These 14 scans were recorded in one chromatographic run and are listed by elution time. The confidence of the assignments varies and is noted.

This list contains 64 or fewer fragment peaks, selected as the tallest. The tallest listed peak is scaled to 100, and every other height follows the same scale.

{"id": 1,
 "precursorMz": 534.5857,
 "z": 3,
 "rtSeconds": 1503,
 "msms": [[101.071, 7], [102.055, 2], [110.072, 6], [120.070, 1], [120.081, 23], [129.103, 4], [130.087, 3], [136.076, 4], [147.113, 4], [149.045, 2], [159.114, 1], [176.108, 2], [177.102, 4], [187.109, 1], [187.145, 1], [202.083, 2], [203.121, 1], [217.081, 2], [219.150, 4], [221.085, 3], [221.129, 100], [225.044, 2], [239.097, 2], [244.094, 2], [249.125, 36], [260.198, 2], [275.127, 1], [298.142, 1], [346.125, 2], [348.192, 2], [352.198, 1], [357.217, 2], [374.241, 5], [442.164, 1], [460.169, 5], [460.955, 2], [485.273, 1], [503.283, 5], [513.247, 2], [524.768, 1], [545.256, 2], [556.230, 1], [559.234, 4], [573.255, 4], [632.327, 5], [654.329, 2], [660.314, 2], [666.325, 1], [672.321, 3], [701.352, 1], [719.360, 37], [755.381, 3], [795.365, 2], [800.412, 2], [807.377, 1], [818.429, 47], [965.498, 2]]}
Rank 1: TLHQDAEFFDNHK
Confidence: 0.90
Mods: none | Formula: C71H100N20O23 | Protein match: ATP-dependent permease MDL2, mitochondrial (MDL2, P33311) | Protein positions: 211-223
Annotated peaks:
101.071 Imm-Q
102.055 Imm-E
110.072 Imm-H
120.081 Imm-F
129.103 y1-H2O
130.087 y1-NH3
147.113 y1
187.145 a2
298.142 b5^2+
352.198 b3
513.247 y4
545.256 b9^2+
660.314 y5
666.325 b6
795.365 b7
807.377 y6
Likely interfering peptide: TFVSEENIK, 2+, precursor 533.78. Ions: b2 249.125, y2 260.198, b3 348.192, y3 374.241, y4 503.283, y5 632.327, y6 719.360, y7 818.429, y8 965.498

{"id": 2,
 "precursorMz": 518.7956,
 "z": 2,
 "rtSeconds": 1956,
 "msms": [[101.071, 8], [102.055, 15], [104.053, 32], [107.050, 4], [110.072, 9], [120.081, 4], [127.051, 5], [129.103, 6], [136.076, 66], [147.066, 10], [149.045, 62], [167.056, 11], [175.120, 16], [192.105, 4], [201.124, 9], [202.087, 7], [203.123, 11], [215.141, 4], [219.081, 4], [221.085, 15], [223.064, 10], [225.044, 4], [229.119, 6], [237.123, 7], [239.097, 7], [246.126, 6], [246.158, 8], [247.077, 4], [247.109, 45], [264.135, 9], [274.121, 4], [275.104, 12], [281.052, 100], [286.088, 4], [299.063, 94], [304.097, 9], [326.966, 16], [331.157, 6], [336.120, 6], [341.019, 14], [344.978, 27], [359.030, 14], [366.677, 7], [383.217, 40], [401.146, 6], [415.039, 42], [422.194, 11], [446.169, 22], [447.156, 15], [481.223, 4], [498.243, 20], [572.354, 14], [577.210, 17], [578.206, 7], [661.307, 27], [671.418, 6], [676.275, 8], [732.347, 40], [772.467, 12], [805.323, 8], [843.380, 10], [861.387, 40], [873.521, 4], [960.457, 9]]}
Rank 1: YTTVGLINR
Confidence: 0.99
Mods: none | Formula: C46H77N13O14 | Protein match: Ubiquitin carboxyl-terminal hydrolase 16 (UBP16, Q02863) | Protein positions: 50-58
Annotated peaks:
136.076 Imm-Y
175.120 y1
237.123 a2
247.109 b2-H2O
572.354 y5
671.418 y6
772.467 y7
873.521 y8
Likely interfering peptide: QYGDMVEAYDHAR, 3+, precursor 518.90. Ions: y2 246.158, y3 383.217, y4 498.243, y5 661.307, y6 732.347, y7 861.387, y8 960.457

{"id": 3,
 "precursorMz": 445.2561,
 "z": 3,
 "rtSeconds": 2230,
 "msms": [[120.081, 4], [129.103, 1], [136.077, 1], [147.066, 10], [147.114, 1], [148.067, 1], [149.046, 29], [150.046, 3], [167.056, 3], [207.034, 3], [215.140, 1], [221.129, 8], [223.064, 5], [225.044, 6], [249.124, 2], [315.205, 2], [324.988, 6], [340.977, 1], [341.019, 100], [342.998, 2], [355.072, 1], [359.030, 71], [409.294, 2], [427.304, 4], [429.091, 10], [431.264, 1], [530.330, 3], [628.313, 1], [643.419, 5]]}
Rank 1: LRDDQVLLAYK
Confidence: 0.60
Annotated peaks:
129.103 y1-H2O
136.077 Imm-Y
147.114 y1
628.313 b5

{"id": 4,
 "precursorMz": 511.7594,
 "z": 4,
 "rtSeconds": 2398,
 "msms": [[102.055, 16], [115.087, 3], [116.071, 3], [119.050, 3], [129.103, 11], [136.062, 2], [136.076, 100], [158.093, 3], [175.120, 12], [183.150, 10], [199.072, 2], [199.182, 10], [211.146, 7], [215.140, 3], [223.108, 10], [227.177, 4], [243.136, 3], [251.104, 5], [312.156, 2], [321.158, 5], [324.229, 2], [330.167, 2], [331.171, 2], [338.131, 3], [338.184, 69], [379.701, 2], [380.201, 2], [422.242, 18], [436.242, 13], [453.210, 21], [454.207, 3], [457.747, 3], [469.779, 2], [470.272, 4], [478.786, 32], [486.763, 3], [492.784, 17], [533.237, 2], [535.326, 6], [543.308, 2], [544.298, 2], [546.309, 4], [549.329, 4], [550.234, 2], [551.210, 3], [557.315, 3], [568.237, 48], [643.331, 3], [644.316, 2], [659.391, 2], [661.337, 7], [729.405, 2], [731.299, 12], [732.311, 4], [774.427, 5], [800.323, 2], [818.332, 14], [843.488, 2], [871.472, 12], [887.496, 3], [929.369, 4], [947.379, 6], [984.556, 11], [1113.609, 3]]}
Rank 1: KGTMKDPIIIESYDDYR
Confidence: 0.99
Mods: none | Formula: C90H142N22O30S | Protein match: Cytochrome c oxidase subunit 4, mitochondrial (COX4, P04037) | Protein positions: 91-107
Annotated peaks:
102.055 Imm-E
136.076 Imm-Y
158.093 y1-NH3
175.120 y1
183.150 int. PI-CO
199.182 int. II-CO
211.146 int. PI
215.140 int. IE-CO
223.108 int. SY-CO
227.177 int. II
243.136 int. IE
251.104 int. SY
312.156 int. IES-H2O
321.158 y2-NH3
324.229 int. PII
330.167 int. IES
331.171 b6^2+
338.184 y2
379.701 b7^2+
436.242 b8^2+
453.210 y3
492.784 b9^2+
546.309 b5
549.329 b10^2+
550.234 y4-H2O
551.210 y4-NH3
568.237 y4
643.331 b6-H2O
644.316 b6-NH3
661.337 b6
731.299 y5
800.323 y6-H2O
818.332 y6
871.472 b8
929.369 y7-H2O
947.379 y7
984.556 b9

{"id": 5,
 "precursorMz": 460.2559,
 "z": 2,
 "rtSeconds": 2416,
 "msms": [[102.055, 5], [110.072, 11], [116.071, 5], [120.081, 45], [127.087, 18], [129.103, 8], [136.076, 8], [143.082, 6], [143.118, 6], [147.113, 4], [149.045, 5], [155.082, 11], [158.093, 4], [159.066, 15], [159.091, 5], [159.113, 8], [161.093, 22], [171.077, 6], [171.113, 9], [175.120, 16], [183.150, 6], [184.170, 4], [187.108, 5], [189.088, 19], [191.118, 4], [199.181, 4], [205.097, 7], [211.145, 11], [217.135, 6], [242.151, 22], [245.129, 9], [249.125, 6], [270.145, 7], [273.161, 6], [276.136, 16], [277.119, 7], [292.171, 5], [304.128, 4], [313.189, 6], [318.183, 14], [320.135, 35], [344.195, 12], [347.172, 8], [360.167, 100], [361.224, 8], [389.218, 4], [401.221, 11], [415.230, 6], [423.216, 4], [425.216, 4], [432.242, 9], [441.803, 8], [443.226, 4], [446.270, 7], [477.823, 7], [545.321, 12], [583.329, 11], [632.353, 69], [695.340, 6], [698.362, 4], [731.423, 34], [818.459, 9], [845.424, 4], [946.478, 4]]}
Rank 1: TSVSLAWR
Confidence: 0.99
Mods: none | Formula: C41H66N12O12 | Protein match: Putative mitochondrial cysteine synthase (MCY1, P53206) | Protein positions: 8-15
Annotated peaks:
158.093 y1-NH3
159.091 Imm-W
161.093 a2
171.077 b2-H2O
175.120 y1
189.088 b2
270.145 b3-H2O
273.161 y4^2+
401.221 y7-NH3^2+
432.242 y3
545.321 y4
632.353 y5
731.423 y6
818.459 y7

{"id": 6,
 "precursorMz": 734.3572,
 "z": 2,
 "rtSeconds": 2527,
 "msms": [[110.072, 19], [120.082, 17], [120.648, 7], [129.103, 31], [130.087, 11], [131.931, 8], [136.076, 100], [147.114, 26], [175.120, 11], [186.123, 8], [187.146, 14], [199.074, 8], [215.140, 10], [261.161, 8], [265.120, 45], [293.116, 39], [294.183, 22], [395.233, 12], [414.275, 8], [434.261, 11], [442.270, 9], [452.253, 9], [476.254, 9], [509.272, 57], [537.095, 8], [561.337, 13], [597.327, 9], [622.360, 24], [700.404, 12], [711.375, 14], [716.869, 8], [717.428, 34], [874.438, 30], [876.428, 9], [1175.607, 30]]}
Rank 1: YESTLYNYSSLK
Confidence: 0.99
Mods: none | Formula: C67H98N14O23 | Protein match: Mitochondrial glycine transporter (HEM25, Q07534) | Protein positions: 145-156
Annotated peaks:
129.103 y1-H2O
130.087 y1-NH3
136.076 Imm-Y
147.114 y1
187.146 int. TL-CO
215.140 int. TL
265.120 a2
293.116 b2
434.261 y4
597.327 y5
711.375 y6
874.438 y7
1175.607 y10

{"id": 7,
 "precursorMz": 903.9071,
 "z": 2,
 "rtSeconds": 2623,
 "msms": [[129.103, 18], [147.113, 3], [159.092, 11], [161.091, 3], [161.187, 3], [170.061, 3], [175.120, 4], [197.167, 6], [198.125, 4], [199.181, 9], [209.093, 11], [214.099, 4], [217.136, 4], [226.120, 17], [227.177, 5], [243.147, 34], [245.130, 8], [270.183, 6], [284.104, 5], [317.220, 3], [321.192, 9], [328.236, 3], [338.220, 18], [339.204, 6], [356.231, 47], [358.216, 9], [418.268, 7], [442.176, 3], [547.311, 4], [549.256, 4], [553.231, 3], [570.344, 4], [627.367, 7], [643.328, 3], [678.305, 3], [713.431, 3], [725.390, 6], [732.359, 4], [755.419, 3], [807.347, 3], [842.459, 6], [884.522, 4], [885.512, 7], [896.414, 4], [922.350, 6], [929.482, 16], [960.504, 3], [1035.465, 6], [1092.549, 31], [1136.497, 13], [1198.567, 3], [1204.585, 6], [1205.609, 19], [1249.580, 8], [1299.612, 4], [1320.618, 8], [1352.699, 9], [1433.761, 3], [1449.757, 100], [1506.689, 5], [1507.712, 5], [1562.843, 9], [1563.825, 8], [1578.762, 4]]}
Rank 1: WNGEALTIDEETGEDK
Confidence: 0.90
Mods: none | Formula: C76H115N19O32 | Protein match: Succinate dehydrogenase [ubiquinone] flavoprotein subunit, mitochondrial (SDH1, Q00711) | Protein positions: 408-423
Annotated peaks:
129.103 y1-H2O
147.113 y1
159.092 Imm-W
284.104 b2-NH3
549.256 y5
678.305 y6
807.347 y7
922.350 y8
1035.465 y9
1136.497 y10
1249.580 y11
1320.618 y12
1506.689 y14

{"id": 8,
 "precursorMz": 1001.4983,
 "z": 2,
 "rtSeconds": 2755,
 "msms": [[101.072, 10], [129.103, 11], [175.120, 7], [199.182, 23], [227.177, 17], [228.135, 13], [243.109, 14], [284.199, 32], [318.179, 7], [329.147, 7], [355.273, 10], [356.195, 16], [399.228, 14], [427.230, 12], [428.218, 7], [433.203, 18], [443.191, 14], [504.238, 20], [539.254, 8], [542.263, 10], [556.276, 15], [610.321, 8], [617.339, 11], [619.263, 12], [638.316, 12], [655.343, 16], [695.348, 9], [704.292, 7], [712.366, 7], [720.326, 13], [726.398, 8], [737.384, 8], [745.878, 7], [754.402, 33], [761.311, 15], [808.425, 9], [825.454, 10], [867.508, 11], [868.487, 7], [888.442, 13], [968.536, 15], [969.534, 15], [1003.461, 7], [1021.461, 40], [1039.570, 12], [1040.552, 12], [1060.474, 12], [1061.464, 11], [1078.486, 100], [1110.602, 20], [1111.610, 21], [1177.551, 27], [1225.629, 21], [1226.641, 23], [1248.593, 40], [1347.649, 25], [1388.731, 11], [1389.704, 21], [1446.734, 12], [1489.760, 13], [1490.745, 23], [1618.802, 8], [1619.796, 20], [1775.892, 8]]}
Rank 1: NDVPFGFDQNLQGAPINR
Confidence: 0.90
Mods: none | Formula: C88H132N26O28 | Protein match: SED5-binding protein 2 (SFB2, P53953) | Protein positions: 193-210
Annotated peaks:
101.072 Imm-Q
175.120 y1
329.147 b3
610.321 y6-NH3
868.487 y8
1110.602 y10
1111.610 y10 isotope
1225.629 y11
1226.641 y11 isotope

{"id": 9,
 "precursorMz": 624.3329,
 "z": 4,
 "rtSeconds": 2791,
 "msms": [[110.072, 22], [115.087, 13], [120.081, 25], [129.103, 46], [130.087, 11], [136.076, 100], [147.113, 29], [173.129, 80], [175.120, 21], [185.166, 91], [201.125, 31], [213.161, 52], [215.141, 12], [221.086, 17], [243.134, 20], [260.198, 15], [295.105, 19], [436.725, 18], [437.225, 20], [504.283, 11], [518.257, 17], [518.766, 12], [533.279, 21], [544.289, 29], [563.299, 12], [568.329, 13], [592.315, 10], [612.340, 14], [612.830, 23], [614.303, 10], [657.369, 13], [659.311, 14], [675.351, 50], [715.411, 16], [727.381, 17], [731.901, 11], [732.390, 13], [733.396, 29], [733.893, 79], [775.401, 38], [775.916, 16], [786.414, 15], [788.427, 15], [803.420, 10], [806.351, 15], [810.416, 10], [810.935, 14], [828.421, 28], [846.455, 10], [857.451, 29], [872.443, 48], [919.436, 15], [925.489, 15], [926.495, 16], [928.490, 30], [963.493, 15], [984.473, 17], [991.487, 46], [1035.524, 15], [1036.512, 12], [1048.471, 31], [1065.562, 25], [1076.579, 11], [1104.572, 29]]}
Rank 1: FDKIPMAAASIGQVHAAELPSGQR
Confidence: 0.99
Mods: none | Formula: C109H176N32O33S | Protein match: Atypical kinase COQ8, mitochondrial (COQ8, P27697) | Protein positions: 189-212
Annotated peaks:
110.072 Imm-H
120.081 Imm-F
175.120 y1
504.283 b4
533.279 y10^2+
544.289 y5
657.369 y6
675.351 y13^2+
731.901 y14^2+
732.390 b6
775.401 y15^2+
786.414 y7
803.420 b7
810.416 b16-H2O^2+
810.935 y16^2+
846.455 y17^2+
857.451 y8
928.490 y9
1065.562 y10

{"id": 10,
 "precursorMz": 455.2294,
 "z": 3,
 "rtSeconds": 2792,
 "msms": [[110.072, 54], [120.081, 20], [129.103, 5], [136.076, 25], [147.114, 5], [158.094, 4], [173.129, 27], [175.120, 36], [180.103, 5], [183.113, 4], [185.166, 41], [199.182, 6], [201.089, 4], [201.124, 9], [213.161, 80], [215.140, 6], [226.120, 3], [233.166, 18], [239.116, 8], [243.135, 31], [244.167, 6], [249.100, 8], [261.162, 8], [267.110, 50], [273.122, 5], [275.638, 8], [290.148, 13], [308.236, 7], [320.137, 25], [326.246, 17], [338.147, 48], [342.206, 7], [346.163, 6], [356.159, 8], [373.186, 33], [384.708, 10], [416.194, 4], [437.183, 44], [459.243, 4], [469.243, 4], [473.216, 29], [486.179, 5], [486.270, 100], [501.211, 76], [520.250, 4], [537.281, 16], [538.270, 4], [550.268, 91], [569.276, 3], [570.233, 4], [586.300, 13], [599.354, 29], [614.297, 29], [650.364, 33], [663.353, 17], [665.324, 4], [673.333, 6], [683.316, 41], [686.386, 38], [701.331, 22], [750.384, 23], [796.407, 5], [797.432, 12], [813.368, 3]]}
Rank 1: HEAYLSILM(+15.99)DR
Confidence: 0.99
Mods: oxidation on M9 | Formula: C59H94N16O19S | Protein match: Succinate--CoA ligase [ADP-forming] subunit beta, mitochondrial (LSC2, P53312) | Protein positions: 143-153
Annotated peaks:
110.072 Imm-H
136.076 Imm-Y
158.094 y1-NH3
173.129 int. LS-CO
175.120 y1
183.113 int. LS-H2O
201.089 int. EA
201.124 int. LS
239.116 a2
249.100 b2-H2O
267.110 b2
273.122 y2-NH3
275.638 y4^2+
290.148 y2
320.137 b3-H2O
338.147 b3
373.186 y3-CH4SO
437.183 y3
473.216 a4
486.270 y4-CH4SO
501.211 b4
550.268 y4
586.300 a5
599.354 y5-CH4SO
614.297 b5
663.353 y5
673.333 a6
683.316 b6-H2O
686.386 y6-CH4SO
701.331 b6
750.384 y6
796.407 b7-H2O

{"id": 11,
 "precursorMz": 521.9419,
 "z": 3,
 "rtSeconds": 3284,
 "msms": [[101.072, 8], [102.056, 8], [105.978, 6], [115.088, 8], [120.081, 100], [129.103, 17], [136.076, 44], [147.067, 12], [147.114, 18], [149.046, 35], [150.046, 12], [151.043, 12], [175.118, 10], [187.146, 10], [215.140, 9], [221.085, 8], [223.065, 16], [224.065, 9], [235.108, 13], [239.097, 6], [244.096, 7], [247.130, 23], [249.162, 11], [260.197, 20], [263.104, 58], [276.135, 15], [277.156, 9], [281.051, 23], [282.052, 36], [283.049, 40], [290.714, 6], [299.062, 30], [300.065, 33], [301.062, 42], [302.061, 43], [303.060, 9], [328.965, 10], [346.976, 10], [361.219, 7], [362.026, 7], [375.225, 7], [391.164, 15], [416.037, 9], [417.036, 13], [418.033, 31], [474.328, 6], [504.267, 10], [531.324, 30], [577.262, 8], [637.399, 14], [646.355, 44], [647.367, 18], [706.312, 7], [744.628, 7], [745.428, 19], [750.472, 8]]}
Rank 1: YIGENELVDGISVR
Confidence: 0.99
Mods: none | Formula: C68H110N18O24 | Protein match: MICOS subunit MIC26 (MIC26, P50087) | Protein positions: 51-64
Annotated peaks:
102.056 Imm-E
136.076 Imm-Y
175.118 y1
249.162 a2
277.156 b2
361.219 y3
531.324 y5
577.262 b5
646.355 y6
706.312 b6
745.428 y7

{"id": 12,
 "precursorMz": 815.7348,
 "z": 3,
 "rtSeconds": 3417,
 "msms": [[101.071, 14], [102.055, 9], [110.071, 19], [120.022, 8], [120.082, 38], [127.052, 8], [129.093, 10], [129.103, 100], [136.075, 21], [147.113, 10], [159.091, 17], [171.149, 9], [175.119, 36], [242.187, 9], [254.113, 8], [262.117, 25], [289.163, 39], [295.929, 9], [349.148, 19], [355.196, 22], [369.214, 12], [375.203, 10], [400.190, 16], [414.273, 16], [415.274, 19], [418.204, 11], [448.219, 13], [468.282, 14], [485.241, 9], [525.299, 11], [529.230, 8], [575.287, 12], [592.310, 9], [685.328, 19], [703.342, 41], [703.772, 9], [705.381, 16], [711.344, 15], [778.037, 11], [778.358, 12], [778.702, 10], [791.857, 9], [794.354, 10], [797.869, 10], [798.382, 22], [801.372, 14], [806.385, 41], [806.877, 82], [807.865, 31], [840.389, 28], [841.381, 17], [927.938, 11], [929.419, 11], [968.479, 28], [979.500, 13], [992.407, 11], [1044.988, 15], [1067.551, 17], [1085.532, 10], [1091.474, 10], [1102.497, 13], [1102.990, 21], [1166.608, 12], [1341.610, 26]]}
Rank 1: IKDSFNGSDWEVVKEEMIYR
Confidence: 0.90
Mods: none | Formula: C109H165N27O35S | Protein match: Small ribosomal subunit protein mS42 (RSM26, P47141) | Protein positions: 123-142
Annotated peaks:
102.055 Imm-E
120.082 Imm-F
136.075 Imm-Y
159.091 Imm-W
175.119 y1
242.187 b2
349.148 int. SFN
711.344 y5
778.037 y19^3+
840.389 y6
927.938 y15^2+
968.479 y7
1044.988 y17^2+
1067.551 y8
1102.497 y18^2+
1102.990 y18^2+ isotope
1166.608 y9

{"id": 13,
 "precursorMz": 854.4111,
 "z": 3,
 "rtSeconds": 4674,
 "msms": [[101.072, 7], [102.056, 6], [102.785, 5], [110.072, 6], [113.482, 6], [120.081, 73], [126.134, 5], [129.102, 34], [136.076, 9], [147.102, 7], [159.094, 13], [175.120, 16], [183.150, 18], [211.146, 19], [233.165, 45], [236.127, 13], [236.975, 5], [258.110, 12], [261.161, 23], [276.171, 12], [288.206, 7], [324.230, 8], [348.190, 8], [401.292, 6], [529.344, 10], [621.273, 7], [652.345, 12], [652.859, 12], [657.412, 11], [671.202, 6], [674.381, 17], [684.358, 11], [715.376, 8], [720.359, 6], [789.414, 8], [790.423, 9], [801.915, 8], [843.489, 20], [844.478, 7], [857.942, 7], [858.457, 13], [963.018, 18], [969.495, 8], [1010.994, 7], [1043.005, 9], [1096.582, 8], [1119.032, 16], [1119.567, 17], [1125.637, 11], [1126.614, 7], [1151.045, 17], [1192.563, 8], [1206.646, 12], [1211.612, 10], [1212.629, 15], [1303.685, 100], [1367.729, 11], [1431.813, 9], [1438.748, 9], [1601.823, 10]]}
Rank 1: LFSEM(+15.99)DEDFKPSFEWQQLIR
Confidence: 0.99
Mods: oxidation on M5 | Formula: C117H169N27O36S | Protein match: Cytochrome B pre-mRNA-processing protein 2 (CBP2, P03874) | Protein positions: 118-137
Annotated peaks:
101.072 Imm-Q
102.056 Imm-E
120.081 Imm-F
159.094 Imm-W
175.120 y1
233.165 a2
261.161 b2
276.171 int. FK
288.206 y2
348.190 b3
401.292 y3
529.344 y4
652.345 y10^2+
657.412 y5
843.489 y6
969.495 y15^2+
1010.994 y16-CH4SO^2+
1043.005 y16^2+
1119.032 y18-CH4SO^2+
1151.045 y18^2+
1206.646 y9
1303.685 y10
1431.813 y11

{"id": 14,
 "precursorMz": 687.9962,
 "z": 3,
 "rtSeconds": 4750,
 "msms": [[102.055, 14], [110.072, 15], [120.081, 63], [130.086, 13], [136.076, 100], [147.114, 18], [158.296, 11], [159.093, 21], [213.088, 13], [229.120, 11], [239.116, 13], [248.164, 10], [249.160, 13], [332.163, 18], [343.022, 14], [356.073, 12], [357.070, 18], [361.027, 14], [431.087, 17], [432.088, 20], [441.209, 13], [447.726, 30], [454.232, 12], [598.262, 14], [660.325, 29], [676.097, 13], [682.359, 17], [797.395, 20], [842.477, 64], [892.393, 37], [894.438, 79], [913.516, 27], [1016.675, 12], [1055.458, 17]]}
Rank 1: ETHTFFEYLPDLQMYK
Confidence: 0.90
Mods: none | Formula: C97H136N20O28S | Protein match: Sigma-like sequence protein 1, mitochondrial (SLS1, P42900) | Protein positions: 264-279
Annotated peaks:
102.055 a1
110.072 Imm-H
120.081 Imm-F
130.086 y1-NH3
136.076 Imm-Y
147.114 y1
213.088 b2-H2O
229.120 int. DL
239.116 int. TH
447.726 y7^2+
454.232 int. PDLQ
598.262 b5-H2O
682.359 y5
797.395 y6
892.393 b7
894.438 y7
1055.458 b8

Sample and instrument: The specimen is from Saccharomyces cerevisiae. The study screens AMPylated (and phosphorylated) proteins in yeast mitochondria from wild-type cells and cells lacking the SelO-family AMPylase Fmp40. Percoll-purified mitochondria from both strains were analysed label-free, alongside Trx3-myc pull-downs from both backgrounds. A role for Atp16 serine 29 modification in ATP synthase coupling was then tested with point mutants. Peptides were produced with trypsin as the protease. The data were collected using HCD fragmentation.